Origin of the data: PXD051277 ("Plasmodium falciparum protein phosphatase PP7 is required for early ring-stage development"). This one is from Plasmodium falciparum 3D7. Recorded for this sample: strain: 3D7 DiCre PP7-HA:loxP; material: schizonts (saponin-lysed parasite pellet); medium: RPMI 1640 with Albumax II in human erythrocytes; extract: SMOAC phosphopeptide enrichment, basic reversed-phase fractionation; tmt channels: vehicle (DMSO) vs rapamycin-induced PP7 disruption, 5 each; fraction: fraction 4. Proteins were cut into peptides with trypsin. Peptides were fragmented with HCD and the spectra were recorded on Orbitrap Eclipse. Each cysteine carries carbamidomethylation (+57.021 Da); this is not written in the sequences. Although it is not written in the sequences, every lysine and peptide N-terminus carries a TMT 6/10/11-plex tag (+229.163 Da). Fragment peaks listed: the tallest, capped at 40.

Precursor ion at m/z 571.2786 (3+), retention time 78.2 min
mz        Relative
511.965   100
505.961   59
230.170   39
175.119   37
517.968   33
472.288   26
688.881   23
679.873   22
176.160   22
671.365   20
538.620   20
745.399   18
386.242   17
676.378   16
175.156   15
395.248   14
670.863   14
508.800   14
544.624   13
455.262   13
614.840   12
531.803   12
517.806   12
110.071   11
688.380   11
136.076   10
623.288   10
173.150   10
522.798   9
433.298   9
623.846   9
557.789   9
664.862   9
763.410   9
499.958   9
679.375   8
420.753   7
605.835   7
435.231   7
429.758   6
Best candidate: S(ph)KDS(ph)GFPSIR, 90%
Monoisotopic mass: 1710.8149 Da; Precursor error: -0.5 ppm; Share of listed intensity explained: 27%; Cleavages seen: 4 of 9; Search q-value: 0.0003; Source protein: Inner membrane complex protein 1g, putative (PF3D7_0525800, Q8I3K7); Location: 274-283; Species: Plasmodium falciparum
Peak identities: y1 (175.119), y4 (472.288), y6 (676.378), b3^2+ (435.231), y4-17 (455.262), y7-98 (745.399), b3-98^2+ (386.242), prec-98^3+ (538.620), whole tag (230.170)